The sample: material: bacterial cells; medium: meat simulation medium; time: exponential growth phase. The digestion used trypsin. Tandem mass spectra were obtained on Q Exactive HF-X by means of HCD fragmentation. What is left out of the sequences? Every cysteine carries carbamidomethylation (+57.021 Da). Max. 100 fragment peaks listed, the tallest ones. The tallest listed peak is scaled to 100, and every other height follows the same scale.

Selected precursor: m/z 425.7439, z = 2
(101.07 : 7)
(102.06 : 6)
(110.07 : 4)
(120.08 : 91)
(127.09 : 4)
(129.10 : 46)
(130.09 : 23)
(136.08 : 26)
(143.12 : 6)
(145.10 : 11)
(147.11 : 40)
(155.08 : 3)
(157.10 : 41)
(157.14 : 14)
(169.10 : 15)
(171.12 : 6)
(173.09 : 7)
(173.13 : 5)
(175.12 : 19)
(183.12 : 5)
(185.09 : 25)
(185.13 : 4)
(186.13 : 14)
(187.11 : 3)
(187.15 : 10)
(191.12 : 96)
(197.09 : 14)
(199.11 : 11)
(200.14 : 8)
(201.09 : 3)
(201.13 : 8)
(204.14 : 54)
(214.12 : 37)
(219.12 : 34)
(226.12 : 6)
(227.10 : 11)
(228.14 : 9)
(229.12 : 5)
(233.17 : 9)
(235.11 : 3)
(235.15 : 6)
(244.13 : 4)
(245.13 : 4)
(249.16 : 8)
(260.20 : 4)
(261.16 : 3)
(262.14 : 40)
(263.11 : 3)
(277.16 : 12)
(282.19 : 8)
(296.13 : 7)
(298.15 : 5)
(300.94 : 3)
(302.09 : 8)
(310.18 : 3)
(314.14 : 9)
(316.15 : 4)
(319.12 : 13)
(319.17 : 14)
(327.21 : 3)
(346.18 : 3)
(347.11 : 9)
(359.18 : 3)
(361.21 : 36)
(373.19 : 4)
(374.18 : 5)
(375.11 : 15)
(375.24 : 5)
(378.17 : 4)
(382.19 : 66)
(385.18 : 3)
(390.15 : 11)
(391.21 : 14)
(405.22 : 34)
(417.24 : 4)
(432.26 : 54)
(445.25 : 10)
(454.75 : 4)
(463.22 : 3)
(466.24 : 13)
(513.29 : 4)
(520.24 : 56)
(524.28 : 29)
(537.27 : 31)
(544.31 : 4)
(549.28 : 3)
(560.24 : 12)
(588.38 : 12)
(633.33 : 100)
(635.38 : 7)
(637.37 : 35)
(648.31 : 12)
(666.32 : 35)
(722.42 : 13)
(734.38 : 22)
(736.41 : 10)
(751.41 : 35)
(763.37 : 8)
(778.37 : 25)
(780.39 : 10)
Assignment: VNLYVDK, 99%
Chemical formula: C39H63N9O12; Calculated mass: 849.4596 Da; Backbone bonds with an ion: 6 of 6; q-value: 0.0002; Source protein: Phosphoglucosamine mutase (glmM, A0AAW9JVI3); Measured neutral mass: 849.473 Da
Matched peaks:
129.10,y(1)-H2O
262.14,y(2)
147.11,y(1)
214.12,b(2)
361.21,y(3)
637.37,y(5)
751.41,y(6)
524.28,y(4)
136.08,immonium Y
130.09,y(1)-NH3
734.38,y(6)-NH3
197.09,b(2)-NH3
391.21,int NLY
186.13,a(2)
244.13,y(2)-H2O
378.17,int YVD
327.21,b(3)
310.18,b(3)-NH3